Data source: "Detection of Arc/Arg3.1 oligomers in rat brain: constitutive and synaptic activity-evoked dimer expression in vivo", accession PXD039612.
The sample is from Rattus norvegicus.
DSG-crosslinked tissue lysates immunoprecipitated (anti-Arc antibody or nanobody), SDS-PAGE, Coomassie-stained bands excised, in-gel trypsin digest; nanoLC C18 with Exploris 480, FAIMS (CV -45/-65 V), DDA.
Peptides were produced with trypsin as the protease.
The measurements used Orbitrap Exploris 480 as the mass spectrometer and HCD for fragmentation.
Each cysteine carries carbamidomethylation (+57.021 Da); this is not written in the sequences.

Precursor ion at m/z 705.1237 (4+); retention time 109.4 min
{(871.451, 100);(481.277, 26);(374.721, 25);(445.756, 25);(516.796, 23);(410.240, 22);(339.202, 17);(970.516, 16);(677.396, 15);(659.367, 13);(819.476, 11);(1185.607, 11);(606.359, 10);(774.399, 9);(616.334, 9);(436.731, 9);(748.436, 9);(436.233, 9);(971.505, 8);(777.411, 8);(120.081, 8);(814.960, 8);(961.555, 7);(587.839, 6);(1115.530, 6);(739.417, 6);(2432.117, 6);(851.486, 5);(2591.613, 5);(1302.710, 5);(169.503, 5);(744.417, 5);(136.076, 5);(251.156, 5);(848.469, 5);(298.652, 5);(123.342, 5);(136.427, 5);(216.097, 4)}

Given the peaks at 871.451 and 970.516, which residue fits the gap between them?
A difference of 99.065 is observed; it matches valine (V), residue mass 99.068.

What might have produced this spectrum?
[Acetyl]-AKPPAVAAAAAAAASEELSQVPDEELLR
Reliability: almost certain

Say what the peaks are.
659.367 is y5 | 774.399 is y6 | 871.451 is y7 | 436.233 is y7++ | 970.516 is y8 | 1185.607 is y10 | 339.202 is b3 | 606.359 is b6 | 677.396 is b7 | 748.436 is b8 | 374.721 is b8++ | 819.476 is b9 | 410.240 is b9++ | 445.756 is b10++ | 961.555 is b11 | 481.277 is b11++ | 516.796 is b12++ | 587.839 is b14++ | 216.097 is internal-SQ | 436.731 is y7++ 13C

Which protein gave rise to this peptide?
Coiled-coil domain containing 85C (Ccdc85c, A0A8I5YBH3), residues 2 to 29.

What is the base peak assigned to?
The peak at m/z 871.451 is assigned to y7, which represents the last 7 residues (PDEELLR), charge 1+.

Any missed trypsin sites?
Missed sites: 0.